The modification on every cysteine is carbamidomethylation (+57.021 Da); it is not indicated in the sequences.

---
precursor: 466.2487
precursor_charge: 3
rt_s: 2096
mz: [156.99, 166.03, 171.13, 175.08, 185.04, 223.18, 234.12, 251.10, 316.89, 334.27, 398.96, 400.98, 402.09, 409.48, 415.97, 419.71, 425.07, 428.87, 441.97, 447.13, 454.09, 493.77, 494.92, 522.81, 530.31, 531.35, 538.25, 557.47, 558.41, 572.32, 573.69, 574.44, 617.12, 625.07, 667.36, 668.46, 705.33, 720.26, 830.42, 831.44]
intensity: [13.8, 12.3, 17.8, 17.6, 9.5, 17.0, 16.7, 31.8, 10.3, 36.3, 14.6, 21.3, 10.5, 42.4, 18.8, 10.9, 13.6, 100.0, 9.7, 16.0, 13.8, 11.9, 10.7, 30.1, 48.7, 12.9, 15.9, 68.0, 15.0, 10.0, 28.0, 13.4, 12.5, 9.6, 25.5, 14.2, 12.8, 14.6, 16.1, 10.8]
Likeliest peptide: LHASSAYHEIIR
P(correct): 0.99
Modifications: none
Molecular formula: C62H97N19O18
Theoretical neutral mass: 1395.7259 Da
Error: -1.2 ppm
Bond coverage: 7 of 11
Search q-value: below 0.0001
Observed mass: 1395.724 Da
Explained peaks:
175.08	y(1)
530.31	y(4)
667.36	y(5)
334.27	y(5) 2+
830.42	y(6)
415.97	y(6) 2+
538.25	y(9) 2+
573.69	y(10) 2+
428.87	y(11) 3+
251.10	b(2)
223.18	a(2)
531.35	y(4) isotope
668.46	y(5) isotope
831.44	y(6) isotope

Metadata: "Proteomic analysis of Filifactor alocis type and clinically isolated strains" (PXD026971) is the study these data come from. organism=Filifactor alocis. Sample conditions: material: cells; medium: fastidious anaerobe agar; time: 3 days; extract: tryptic digest (PreOmics iST). The enzyme used for digestion was trypsin. How were the spectra acquired? On Orbitrap Fusion, using HCD. Fragment tolerance: 0.5 m/z.